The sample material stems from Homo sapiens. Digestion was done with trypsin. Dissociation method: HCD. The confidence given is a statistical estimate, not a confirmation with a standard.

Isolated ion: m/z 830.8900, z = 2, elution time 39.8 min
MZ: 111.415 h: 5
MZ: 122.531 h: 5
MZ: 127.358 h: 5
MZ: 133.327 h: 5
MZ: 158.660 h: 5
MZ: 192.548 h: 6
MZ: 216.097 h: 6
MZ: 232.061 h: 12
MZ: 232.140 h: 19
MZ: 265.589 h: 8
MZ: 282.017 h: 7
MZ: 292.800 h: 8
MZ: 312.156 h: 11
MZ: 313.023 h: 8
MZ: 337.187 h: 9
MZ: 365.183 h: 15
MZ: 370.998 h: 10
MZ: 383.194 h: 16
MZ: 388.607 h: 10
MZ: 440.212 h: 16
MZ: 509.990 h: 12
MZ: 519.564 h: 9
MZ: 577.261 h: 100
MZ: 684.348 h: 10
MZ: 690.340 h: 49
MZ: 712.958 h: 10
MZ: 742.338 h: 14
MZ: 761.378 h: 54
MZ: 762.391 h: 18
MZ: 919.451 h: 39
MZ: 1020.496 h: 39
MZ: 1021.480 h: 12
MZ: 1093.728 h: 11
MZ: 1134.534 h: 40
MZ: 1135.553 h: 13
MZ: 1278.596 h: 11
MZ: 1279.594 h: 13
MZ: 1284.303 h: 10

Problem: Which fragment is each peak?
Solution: y2 (232.140), y5 (577.261), y6 (690.340), y7 (761.378), y9 (919.451), y10 (1020.496), y11 (1134.534), y13 (1278.596), b3 (312.156), b4 (383.194), b5 (440.212), b8 (742.338), b4-H2O (365.183), int(NT) (216.097), y13+i (1279.594)

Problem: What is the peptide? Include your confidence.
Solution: {"(pyro)-QLSAGSNTSAALTEDGR": 0.99}

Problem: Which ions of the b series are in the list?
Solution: b3, b4, b5 and b8.